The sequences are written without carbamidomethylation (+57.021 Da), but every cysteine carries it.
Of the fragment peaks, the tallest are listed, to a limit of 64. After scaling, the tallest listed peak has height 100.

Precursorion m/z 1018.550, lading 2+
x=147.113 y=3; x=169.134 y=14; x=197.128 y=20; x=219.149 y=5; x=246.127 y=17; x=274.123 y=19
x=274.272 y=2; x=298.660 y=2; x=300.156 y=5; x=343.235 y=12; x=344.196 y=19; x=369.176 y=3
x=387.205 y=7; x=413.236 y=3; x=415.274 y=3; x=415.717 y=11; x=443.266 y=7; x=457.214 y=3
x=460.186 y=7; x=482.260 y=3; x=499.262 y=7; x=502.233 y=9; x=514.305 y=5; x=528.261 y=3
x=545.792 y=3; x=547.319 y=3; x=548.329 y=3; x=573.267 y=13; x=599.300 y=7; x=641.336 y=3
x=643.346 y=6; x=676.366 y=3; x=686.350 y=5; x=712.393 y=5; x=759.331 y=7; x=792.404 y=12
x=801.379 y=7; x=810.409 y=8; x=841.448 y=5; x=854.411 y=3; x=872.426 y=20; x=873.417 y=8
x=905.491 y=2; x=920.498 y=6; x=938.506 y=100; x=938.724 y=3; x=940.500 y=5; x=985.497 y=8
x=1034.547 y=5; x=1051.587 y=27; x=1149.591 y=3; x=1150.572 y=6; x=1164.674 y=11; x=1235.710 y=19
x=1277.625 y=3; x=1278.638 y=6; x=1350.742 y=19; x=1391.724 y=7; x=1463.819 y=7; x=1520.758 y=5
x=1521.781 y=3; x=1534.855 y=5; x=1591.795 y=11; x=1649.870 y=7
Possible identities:
  CLIDALDAILPPQRPTDK: 99%
Mods: only the fixed ones | Molecular formula: C89H150N24O28S | Monoisotopic mass: 2035.0772 Da | Bond coverage: 11 of 17 | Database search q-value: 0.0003 | From protein: Elongation factor 1-alpha 2 (eEF1alpha2, P05303) | Order not fixed by the main ion series: C1-L2, P12-D17
Fragment annotation:
x=147.113 y=3 (y1); x=169.134 y=14 (n/a); x=197.128 y=20 (n/a); x=219.149 y=5 (n/a); x=246.127 y=17 (a2); x=274.123 y=19 (b2)
x=274.272 y=2 (n/a); x=298.660 y=2 (n/a); x=300.156 y=5 (internal-IDA); x=343.235 y=12 (n/a); x=344.196 y=19 (n/a); x=369.176 y=3 (n/a)
x=387.205 y=7 (b3); x=413.236 y=3 (internal-LIDA); x=415.274 y=3 (n/a); x=415.717 y=11 (n/a); x=443.266 y=7 (n/a); x=457.214 y=3 (n/a)
x=460.186 y=7 (n/a); x=482.260 y=3 (n/a); x=499.262 y=7 (n/a); x=502.233 y=9 (b4); x=514.305 y=5 (n/a); x=528.261 y=3 (n/a)
x=545.792 y=3 (n/a); x=547.319 y=3 (n/a); x=548.329 y=3 (n/a); x=573.267 y=13 (b5); x=599.300 y=7 (n/a); x=641.336 y=3 (n/a)
x=643.346 y=6 (n/a); x=676.366 y=3 (n/a); x=686.350 y=5 (b6); x=712.393 y=5 (n/a); x=759.331 y=7 (n/a); x=792.404 y=12 (n/a)
x=801.379 y=7 (b7); x=810.409 y=8 (n/a); x=841.448 y=5 (y7); x=854.411 y=3 (b8-18); x=872.426 y=20 (b8); x=873.417 y=8 (n/a)
x=905.491 y=2 (n/a); x=920.498 y=6 (y8-18); x=938.506 y=100 (y8); x=938.724 y=3 (n/a); x=940.500 y=5 (n/a); x=985.497 y=8 (b9)
x=1034.547 y=5 (y9-17); x=1051.587 y=27 (y9); x=1149.591 y=3 (n/a); x=1150.572 y=6 (n/a); x=1164.674 y=11 (y10); x=1235.710 y=19 (y11)
x=1277.625 y=3 (n/a); x=1278.638 y=6 (n/a); x=1350.742 y=19 (y12); x=1391.724 y=7 (n/a); x=1463.819 y=7 (y13); x=1520.758 y=5 (n/a)
x=1521.781 y=3 (n/a); x=1534.855 y=5 (y14); x=1591.795 y=11 (n/a); x=1649.870 y=7 (y15)

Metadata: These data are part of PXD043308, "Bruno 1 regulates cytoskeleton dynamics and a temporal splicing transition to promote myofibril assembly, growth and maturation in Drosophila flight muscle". Sample origin: Drosophila melanogaster. The protease here was trypsin. MS instrument: Q Exactive HF | fragmentation: HCD.